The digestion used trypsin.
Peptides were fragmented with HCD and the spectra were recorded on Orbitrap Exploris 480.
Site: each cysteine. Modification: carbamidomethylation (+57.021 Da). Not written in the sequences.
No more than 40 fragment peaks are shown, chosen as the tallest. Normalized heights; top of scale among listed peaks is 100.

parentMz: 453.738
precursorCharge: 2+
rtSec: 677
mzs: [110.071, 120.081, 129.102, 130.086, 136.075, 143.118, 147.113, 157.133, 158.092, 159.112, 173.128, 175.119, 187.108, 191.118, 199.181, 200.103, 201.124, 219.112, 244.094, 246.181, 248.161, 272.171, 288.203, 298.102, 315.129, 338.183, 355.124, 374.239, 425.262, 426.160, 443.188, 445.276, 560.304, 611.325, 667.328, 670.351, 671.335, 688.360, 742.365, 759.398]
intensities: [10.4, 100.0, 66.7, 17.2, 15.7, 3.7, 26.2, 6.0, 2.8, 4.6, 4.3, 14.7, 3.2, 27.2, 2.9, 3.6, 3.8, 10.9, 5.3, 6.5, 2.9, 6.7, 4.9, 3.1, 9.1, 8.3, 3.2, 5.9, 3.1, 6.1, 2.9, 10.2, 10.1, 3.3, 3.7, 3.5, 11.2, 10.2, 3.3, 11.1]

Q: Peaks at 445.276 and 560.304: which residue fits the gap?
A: The spacing of 115.028 matches aspartate (D), whose residue mass is 115.027.

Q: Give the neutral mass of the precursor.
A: Using (m/z − 1.00728) × 2, the mass is 905.461 Da.

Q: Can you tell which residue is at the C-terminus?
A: It is lysine (K).

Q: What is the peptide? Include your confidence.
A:
- FAQDAGAVK, near certain, 99%

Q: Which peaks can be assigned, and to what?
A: immonium F at 120.081, y1-H2O at 129.102, a2 at 191.118, y1 at 147.113, y1-NH3 at 130.086, y7-NH3 at 671.335, y8 at 759.398, b2 at 219.112, y5 at 445.276, y7 at 688.360, y6 at 560.304, int(AQD) at 315.129, y2 at 246.181, y4 at 374.239, int(QD) at 244.094, int(AQ) at 200.103, y7-H2O at 670.351

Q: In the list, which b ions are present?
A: b2.

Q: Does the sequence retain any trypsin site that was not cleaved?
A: Missed sites: 0.

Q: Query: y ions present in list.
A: y1, y2, y4, y5, y6, y7 and y8.